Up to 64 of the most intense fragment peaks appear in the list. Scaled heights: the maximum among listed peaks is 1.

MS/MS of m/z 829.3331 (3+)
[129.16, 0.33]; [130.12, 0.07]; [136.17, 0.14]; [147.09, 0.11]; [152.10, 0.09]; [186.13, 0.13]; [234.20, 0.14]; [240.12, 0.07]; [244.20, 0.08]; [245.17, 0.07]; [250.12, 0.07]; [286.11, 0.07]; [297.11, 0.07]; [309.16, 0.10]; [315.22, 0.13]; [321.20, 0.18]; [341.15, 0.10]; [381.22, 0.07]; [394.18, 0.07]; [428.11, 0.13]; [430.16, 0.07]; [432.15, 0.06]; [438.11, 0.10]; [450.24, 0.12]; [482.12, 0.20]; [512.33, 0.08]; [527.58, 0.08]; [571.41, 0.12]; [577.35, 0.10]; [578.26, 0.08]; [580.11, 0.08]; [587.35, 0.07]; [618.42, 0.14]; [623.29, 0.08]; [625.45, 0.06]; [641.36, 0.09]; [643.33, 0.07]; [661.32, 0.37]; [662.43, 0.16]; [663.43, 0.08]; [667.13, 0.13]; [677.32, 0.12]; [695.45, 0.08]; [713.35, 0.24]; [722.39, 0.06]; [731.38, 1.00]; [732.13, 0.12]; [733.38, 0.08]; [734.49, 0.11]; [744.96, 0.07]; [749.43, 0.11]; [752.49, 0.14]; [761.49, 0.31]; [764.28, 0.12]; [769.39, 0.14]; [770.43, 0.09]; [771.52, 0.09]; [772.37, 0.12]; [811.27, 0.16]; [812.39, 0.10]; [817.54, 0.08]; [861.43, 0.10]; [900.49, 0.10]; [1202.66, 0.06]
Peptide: GKES[+79.9663]QEQPVS[+79.9663]DSHQQPNESSK
P(correct): 65%
Other possibilities: GKES[+79.9663]QEQPVSDS[+79.9663]HQQPNESSK - 25%; GKESQEQPVS[+79.9663]DS[+79.9663]HQQPNESSK - 10%
From protein: SPARC-like protein 1 (Sparcl1, P70663)
Residues: 152-172
Species: Mus musculus
Observed mass: 2484.977 Da
Peak assignments (first sequence): y6 (661.32), y1-H2O (129.16), y14-H3PO4^2 or y13^2 (761.49), b4 (482.12), y3 (321.20), y6+i (662.43), b7-H3PO4 (769.39), y2 (234.20), b2 (186.13), b3 (315.22), y10^2 (571.41), y7-NH3 (772.37), y4 (450.24), y1 (147.09), y8-NH3 (900.49), b6-H3PO4 (641.36), b7-H3PO4+i (770.43), b5-H3PO4 (512.33), b3-H2O (297.11), y10^3 (381.22), y6-H2O (643.33), y4-H2O (432.15)

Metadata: Source organism: Mus musculus. Data were collected on Orbitrap Fusion Lumos. Fragment m/z values are accurate only to about 0.5.